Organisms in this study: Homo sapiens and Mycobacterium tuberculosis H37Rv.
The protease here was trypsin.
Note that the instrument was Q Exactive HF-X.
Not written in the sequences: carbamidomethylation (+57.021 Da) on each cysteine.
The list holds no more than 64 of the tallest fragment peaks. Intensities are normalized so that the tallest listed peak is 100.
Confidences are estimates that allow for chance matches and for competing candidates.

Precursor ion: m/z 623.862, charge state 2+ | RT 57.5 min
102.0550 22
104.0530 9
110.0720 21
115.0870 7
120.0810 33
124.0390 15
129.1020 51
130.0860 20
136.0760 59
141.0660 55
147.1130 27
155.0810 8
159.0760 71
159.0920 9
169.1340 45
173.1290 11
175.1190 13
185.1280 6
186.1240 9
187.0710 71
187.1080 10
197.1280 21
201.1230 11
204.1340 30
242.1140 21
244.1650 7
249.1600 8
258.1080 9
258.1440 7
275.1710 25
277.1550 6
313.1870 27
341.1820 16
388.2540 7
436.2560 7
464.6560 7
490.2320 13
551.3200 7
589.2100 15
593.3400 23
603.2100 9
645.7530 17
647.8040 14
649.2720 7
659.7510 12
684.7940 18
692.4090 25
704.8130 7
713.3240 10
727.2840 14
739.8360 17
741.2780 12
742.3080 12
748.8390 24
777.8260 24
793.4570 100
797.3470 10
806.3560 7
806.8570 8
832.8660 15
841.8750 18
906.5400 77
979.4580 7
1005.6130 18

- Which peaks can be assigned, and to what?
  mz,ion
120.0810,immonium F
175.1190,y1
242.1140,b3
313.1870,a4
341.1820,b4
436.2560,b5-H2O
593.3400,y5
692.4090,y6
793.4570,y7
906.5400,y8
1005.6130,y9

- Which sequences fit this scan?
  SGPVLTVTLFGR (firm)